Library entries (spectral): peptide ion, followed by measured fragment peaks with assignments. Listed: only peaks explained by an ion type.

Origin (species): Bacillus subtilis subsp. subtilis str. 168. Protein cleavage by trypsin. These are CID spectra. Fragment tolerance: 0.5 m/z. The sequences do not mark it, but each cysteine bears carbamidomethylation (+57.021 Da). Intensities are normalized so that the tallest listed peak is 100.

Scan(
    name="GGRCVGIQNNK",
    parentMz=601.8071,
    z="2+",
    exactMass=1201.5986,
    msms={244.2: (37, "y2-17"), 261.2: (22, "y2"), 502.3: (21, "a5"), 530.3: (69, "b5"), 587.3: (64, "b6"), 588.4: (18, "b6 13C"), 593.3: (92, "precursor-18^2"), 672.4: (14, "a7"), 673.5: (29, "y6"), 700.4: (100, "b7"), 701.4: (25, "b7 13C"), 828.6: (50, "b8"), 942.6: (53, "b9"), 1056.6: (41, "b10"), 1057.5: (21, "b10 13C")}
)
Confidence: confident, 98%